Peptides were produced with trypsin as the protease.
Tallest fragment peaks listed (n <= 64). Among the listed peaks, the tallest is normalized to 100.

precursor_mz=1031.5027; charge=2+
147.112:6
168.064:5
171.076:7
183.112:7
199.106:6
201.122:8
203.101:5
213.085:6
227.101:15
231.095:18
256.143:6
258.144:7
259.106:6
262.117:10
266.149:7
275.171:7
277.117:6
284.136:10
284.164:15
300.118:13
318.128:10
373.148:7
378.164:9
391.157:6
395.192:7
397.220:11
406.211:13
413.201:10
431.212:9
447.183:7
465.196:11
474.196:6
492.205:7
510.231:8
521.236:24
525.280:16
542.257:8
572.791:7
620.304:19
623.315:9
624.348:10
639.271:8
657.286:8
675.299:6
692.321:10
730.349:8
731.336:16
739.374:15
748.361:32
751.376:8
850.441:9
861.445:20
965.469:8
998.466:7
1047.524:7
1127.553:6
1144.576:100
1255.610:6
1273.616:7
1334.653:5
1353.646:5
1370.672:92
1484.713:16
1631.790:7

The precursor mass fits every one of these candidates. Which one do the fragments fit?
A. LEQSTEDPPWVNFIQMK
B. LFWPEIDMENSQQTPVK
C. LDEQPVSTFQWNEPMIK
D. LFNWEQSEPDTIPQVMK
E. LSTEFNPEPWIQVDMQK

E - LSTEFNPEPWIQVDMQK.

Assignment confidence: 99%
Fragment matches: y1 147.112, b2-H2O 183.112, int(PE-CO) 199.106, b2 201.122, int(TE-CO) 203.101, int(TE-H2O) 213.085, int(PE) 227.101, int(TE) 231.095, int(PW-CO) 256.143, y2-NH3 258.144, int(EF-H2O) 259.106, int(FN) 262.117, y2 275.171, int(EF) 277.117, int(PW) 284.136, int(STE-H2O) 300.118, int(STE) 318.128, int(EFN-H2O) 373.148, int(TEF) 378.164, int(EFN) 391.157, int(PWI) 397.220, y3 406.211, b4-H2O 413.201, b4 431.212, int(STEF) 465.196, int(QVDM) 474.196, int(TEFN) 492.205, int(PEPW) 510.231, y4 521.236, int(PWIQ) 525.280, y9++ 572.791, y5 620.304, int(PEPWI) 623.315, int(PWIQV) 624.348, b6-NH3 675.299, b6 692.321, y6-H2O 730.349, y6-NH3 731.336, int(PWIQVD) 739.374, y6 748.361, int(PEPWIQ) 751.376, y7 861.445, y8 1047.524, y9-NH3 1127.553, y9 1144.576, y10-H2O 1255.610, y10 1273.616, y11-NH3 1353.646, y11 1370.672, y12 1484.713, y13 1631.790